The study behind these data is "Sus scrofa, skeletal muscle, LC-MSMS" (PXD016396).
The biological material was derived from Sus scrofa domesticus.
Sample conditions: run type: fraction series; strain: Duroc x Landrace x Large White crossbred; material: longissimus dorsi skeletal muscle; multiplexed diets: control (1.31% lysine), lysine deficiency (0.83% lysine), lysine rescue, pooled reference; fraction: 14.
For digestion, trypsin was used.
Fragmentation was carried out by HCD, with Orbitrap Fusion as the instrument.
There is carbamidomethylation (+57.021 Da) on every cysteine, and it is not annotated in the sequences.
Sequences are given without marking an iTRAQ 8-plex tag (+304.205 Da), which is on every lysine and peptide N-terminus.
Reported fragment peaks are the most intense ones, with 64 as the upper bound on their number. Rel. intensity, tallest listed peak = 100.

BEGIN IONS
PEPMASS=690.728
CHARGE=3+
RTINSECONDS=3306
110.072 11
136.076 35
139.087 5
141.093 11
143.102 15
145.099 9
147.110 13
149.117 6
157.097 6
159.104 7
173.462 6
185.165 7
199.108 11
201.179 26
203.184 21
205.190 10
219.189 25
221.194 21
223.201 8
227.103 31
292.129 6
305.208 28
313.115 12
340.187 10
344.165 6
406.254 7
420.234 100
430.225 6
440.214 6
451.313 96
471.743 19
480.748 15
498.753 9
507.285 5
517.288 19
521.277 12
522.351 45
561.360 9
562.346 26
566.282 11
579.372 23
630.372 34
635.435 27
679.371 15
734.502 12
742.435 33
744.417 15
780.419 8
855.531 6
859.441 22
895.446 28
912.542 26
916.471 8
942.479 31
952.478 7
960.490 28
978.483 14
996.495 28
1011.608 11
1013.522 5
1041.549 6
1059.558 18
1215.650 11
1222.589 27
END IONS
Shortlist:
1. DPLNDTVVGLYQK | 0.99
Modified residues: only the fixed ones
Molecular formula: C79[13C]14H152N22[15N]2O28
Monoisotopic mass: 2069.1618 Da
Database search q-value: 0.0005
Fragment ions: y1 451.313; y2 579.372; y3 742.435; y5 912.542; y6 1011.608; b1 420.234; b2 517.288; b3 630.372; b4 744.417; b5 859.441; b6 960.490; b7 1059.558; b9 1215.650; y2-H2O 561.360; y2-NH3 562.346; b6-H2O 942.479; b7-H2O 1041.549; int VG 157.097; int YQ 292.129; int PLND 440.214; imm. Y 136.076